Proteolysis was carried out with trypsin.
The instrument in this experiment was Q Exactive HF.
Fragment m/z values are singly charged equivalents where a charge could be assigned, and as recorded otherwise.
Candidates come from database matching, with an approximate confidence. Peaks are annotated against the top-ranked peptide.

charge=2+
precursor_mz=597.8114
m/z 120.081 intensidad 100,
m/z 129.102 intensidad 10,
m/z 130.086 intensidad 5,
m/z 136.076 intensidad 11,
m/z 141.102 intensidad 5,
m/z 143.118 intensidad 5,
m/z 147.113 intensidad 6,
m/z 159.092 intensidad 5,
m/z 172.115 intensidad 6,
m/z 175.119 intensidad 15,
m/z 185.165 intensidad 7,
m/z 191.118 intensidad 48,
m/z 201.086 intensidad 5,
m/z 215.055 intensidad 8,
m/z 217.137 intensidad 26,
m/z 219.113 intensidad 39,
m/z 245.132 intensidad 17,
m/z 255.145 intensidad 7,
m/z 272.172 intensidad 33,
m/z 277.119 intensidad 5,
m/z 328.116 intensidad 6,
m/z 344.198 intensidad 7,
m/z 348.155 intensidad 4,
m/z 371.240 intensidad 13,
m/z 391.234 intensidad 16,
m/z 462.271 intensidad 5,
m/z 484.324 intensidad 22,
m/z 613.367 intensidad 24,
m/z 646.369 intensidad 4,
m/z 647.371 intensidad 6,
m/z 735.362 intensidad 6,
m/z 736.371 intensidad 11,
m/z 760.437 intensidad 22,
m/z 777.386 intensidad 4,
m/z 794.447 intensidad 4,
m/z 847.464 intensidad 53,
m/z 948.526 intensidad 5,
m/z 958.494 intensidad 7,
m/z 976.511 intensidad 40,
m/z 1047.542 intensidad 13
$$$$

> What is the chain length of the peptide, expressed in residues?
Peptide length = 10 residues.

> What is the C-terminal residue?
Arginine, R.

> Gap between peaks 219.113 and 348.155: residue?
Observed 129.042, residue mass 129.043, matched to glutamate (E).

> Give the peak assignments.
[(120.081, "immonium F"), (847.464, "y7"), (191.118, "a2"), (976.511, "y8"), (219.113, "b2"), (272.172, "y2"), (613.367, "y5"), (760.437, "y6"), (484.324, "y4"), (175.119, "y1"), (371.240, "y3"), (1047.542, "y9"), (255.145, "y2-NH3"), (958.494, "y8-H2O"), (277.119, "int FE"), (201.086, "int AE"), (348.155, "b3")]

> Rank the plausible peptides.
FAESFELVPR
Probability correct: 0.99
Other possibilities: none

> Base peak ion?
The annotation at m/z 120.081 is immonium F, which stands for the immonium ion of phenylalanine.

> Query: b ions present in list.
b2 and b3.